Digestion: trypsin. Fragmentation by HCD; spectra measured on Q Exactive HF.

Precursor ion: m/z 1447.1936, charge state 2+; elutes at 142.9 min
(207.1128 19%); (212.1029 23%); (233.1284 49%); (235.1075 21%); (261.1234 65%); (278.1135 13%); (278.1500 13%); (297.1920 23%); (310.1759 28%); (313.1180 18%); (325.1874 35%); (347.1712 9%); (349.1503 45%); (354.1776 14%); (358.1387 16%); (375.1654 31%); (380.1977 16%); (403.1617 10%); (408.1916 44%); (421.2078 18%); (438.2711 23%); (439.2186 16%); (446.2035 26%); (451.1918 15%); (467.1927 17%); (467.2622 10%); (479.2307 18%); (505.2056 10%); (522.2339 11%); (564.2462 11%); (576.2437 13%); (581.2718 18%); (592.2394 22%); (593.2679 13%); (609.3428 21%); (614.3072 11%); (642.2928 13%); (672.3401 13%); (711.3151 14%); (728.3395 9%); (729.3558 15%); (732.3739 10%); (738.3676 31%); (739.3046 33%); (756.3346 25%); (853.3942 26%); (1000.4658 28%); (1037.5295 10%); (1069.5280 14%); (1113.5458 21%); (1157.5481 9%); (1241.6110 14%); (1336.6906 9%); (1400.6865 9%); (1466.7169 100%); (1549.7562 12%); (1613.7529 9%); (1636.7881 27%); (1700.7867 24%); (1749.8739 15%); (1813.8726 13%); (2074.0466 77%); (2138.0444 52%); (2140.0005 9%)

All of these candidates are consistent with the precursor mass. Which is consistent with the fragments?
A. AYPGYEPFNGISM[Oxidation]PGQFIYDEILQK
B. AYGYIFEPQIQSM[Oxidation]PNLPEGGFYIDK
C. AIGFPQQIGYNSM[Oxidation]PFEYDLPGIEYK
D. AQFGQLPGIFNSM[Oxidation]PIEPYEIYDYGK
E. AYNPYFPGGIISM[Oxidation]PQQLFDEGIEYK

AYNPYFPGGIISM[Oxidation]PQQLFDEGIEYK, listed as E.

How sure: 0.99
Peaks accounted for: a2 (207.11), int NP (212.10), int PY-CO (233.13), b2 (235.11), int PY (261.12), int YN (278.11), y2 (310.18), int PGGI (325.19), b3 (349.15), int PQQ (354.18), int YNP (375.17), int PYF (408.19), y3-H2O (421.21), int PGGII (438.27), y3 (439.22), b4 (446.20), int PQQL (467.26), int NPYF (522.23), b5-NH3 (592.24), a6 (728.34), int PQQLFD (729.36), y6 (738.37), b6-NH3 (739.30), b6 (756.33), b7 (853.39), y8 (1000.47), y19-CH4SO++ (1037.53), y19++ (1069.53), y9 (1113.55), y10 (1241.61), y12 (1466.72), y13-CH4SO (1549.76), y13 (1613.75), y14-CH4SO (1636.79), y14 (1700.79), y15-CH4SO (1749.87), y15 (1813.87), y19-CH4SO (2074.05), y19 (2138.04)